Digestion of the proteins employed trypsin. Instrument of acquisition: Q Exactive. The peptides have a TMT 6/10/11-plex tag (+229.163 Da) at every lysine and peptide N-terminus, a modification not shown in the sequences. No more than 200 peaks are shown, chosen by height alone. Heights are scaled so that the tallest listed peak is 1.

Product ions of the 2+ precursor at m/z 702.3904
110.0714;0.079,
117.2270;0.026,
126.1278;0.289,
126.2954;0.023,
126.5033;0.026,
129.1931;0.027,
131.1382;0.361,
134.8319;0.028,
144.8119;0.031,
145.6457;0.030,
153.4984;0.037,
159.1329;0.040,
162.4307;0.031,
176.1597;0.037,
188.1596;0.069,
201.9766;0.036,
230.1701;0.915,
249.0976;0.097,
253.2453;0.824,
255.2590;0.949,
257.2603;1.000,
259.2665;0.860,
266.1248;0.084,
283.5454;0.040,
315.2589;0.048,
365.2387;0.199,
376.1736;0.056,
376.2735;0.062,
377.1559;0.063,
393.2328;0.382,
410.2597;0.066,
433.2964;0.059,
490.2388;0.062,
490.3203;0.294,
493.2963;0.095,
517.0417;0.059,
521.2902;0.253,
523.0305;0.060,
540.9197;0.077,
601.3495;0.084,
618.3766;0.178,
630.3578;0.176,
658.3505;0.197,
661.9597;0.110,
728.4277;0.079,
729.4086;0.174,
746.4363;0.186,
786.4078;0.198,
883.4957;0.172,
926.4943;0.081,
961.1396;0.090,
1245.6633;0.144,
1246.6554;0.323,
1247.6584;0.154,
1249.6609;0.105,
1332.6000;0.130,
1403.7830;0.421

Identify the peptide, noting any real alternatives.
YQHQQGGK (99%)

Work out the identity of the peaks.
110.07 = imm. H | 126.13 = reporter | 131.14 = reporter | 230.17 = tag ion | 365.24 = a1 | 376.27 = y1 | 393.23 = b1 | 433.30 = y2 | 490.32 = y3 | 493.30 = a2 | 521.29 = b2 | 601.35 = y4-NH3 | 618.38 = y4 | 630.36 = a3 | 658.35 = b3 | 729.41 = y5-NH3 | 746.44 = y5 | 786.41 = b4 | 883.50 = y6 | 1403.78 = precursor

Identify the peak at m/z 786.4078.
What appears at m/z 786.4078 is b4, namely the first 4 residues (YQHQ), charge 1+.

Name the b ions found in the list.
b1, b2, b3 and b4.